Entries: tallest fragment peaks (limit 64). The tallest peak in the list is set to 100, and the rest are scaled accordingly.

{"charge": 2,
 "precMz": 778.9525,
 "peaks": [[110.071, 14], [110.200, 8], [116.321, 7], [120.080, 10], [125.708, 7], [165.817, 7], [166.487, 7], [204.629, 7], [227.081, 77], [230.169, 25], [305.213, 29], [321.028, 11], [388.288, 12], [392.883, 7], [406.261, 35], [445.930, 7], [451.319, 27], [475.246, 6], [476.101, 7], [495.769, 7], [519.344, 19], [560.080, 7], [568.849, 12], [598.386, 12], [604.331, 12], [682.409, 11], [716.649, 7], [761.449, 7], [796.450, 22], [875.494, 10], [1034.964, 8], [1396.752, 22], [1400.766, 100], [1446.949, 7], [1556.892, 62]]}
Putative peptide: [TMTpro]-TLYNYFK[TMTpro]
Match confidence: 0.99
PTMs: a TMTpro tag on the N-terminus and a TMTpro tag on K7; Theoretical neutral mass: 1555.8896 Da; Bond coverage: 6 of 6; Neutral mass: 1555.890 Da; Residues the ladder does not order: none
Peak assignments:
  451.319 y1
  598.386 y2
  761.449 y3
  875.494 y4
  406.261 b1
  519.344 b2
  682.409 b3
  796.450 b4
  1556.892 prec
  120.080 immonium F
  305.213 whole tag

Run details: Enzyme used for proteolysis: trypsin. The peptides were measured on Orbitrap Exploris 480. Charge deconvolution was applied to those fragments whose charge was readable.